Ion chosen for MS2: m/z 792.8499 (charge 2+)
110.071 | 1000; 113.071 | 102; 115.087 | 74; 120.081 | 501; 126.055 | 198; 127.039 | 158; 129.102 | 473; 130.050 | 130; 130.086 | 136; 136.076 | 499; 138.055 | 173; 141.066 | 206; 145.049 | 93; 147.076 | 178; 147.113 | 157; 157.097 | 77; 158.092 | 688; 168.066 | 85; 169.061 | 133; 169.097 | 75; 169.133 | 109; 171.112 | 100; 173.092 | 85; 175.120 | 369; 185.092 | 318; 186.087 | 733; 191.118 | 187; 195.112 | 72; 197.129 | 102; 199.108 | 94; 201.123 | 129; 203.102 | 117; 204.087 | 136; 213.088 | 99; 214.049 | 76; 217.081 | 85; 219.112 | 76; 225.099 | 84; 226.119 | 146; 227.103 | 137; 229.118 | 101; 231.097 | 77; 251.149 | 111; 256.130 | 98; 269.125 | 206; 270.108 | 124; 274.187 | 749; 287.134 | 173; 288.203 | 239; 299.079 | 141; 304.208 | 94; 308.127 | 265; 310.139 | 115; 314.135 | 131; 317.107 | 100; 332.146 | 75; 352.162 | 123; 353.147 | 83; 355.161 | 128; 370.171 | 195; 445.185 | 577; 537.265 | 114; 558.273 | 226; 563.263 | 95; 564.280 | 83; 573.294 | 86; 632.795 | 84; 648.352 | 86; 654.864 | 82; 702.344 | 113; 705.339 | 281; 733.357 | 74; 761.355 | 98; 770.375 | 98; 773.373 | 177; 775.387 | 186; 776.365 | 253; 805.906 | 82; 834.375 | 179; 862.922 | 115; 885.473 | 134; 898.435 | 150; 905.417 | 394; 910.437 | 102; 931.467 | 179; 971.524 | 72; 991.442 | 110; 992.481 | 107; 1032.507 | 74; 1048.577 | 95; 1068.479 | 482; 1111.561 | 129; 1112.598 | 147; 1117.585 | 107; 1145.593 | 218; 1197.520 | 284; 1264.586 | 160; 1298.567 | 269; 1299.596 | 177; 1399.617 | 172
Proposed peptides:
1. NATTEYAEFLHC(+58.01)K | 99%
PTMs: carboxymethylation on C12 | Molecular formula: C69H101N17O24S | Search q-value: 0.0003 | Protein match: Dynamin-1 (DNM1, A0A8I3X432) | Protein positions: 75-87 | Neutral mass: 1583.685 Da
Peak labels:
110.07 → imm H
186.09 → b2
158.09 → a2
445.19 → y3
120.08 → imm F
136.08 → imm Y
1068.48 → y8
129.10 → y1-H2O
905.42 → y7
185.09 → internal TT-H2O
1197.52 → y9
705.34 → y5
1298.57 → y10
308.13 → y2
558.27 → y4
269.13 → b3-H2O
370.17 → b4-H2O
834.38 → y6
287.13 → b3
1399.62 → y11
147.11 → y1
299.08 → internal HC(+58.01)
130.09 → y1-NH3
169.06 → b2-NH3
314.14 → internal TTE-H2O
270.11 → b3-NH3
203.10 → internal TT
251.15 → internal LH
213.09 → internal TE-H2O
173.09 → internal AT
231.10 → internal TE
332.15 → internal TTE

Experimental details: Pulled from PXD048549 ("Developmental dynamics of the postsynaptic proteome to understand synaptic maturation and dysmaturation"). Organisms in this study: Callithrix jacchus and Mus musculus. Experimental condition: health: normal; time: adult; extract: postsynaptic density fraction. Digestion: trypsin. Precursors were fragmented using HCD; instrument: Q Exactive HF-X.